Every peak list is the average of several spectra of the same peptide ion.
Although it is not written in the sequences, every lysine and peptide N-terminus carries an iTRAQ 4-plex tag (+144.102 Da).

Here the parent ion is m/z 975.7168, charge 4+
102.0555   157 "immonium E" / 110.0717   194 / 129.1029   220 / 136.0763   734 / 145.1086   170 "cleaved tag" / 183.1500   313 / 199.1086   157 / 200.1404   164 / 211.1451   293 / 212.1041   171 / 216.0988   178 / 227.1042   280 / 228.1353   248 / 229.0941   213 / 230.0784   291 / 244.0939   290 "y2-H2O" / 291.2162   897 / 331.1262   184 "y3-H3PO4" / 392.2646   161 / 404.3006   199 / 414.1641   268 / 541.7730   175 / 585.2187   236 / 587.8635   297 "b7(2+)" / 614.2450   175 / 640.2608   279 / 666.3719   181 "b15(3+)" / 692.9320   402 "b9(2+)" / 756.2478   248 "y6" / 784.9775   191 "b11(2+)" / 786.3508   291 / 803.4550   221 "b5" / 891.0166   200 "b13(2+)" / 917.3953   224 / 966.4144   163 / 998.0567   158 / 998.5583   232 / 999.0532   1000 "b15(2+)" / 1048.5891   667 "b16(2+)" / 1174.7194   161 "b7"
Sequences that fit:
1) KSPSDVKPLPSPDTDVPLS(+79.97)SVEIENPETS(+79.97)DQ | low
2) KSPSDVKPLPSPDTDVPLSS(+79.97)VEIENPETS(+79.97)DQ | low

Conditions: Biological source: Plasmodium falciparum. Tandem mass spectra were obtained by HCD.